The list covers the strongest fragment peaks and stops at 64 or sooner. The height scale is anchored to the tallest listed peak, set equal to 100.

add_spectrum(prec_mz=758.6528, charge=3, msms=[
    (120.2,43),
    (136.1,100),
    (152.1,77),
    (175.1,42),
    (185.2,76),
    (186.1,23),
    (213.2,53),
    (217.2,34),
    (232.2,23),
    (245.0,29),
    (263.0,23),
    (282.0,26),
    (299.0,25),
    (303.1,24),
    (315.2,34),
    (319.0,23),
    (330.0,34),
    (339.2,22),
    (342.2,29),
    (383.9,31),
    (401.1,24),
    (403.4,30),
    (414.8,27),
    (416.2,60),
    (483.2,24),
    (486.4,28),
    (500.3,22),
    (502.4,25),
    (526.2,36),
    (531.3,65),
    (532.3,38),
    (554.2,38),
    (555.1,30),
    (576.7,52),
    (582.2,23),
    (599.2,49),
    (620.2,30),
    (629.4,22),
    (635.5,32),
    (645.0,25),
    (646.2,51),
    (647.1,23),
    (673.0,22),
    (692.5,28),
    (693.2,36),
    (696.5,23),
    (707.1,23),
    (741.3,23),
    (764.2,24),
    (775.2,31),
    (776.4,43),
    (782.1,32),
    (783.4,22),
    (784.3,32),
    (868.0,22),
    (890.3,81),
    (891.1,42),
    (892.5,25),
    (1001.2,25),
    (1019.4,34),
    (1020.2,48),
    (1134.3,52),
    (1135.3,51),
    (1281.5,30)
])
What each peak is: 175.1 (y(1)); 303.1 (y(2)); 152.1 (y(2)(2+)); 416.2 (y(3)); 531.3 (y(4)); 646.2 (y(5)); 775.2 (y(6)); 890.3 (y(7)); 1019.4 (y(8)); 1134.3 (y(9)); 1281.5 (y(10)); 213.2 (b(2)); 342.2 (b(3)); 599.2 (b(6)); 693.2 (b(13)(2+)); 741.3 (b(14)-H2O(2+)); 185.2 (a(2)); 1001.2 (b(19)-H3PO4(2+) or y(8)-H2O); 647.1 (y(5) isotope); 891.1 (y(7) isotope)
Match: VLEAADGS[Phospho]GIFDEDEDDLQR
Probability: 0.99
Alternative assignments: none in contention
Modifications: phosphorylation on S8
Molecular formula: C91H141N24O42P
Precursor mass error: -0.3 ppm
Cleavages seen: 13 of 19
Protein match: Ataxin-3 (Atxn3, Q9CVD2)
Residues: 212-231
Neutral mass: 2272.937 Da

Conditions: The sample is from Mus musculus. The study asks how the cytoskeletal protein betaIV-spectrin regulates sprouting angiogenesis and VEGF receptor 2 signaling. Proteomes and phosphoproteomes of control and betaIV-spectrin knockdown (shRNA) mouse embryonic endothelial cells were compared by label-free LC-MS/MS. The sample: material: endothelial cells; extract: phosphopeptide enrichment, TiO2. Which instrument? Orbitrap Fusion Lumos. Fragments were measured at unit resolution, so match them within 0.5 m/z.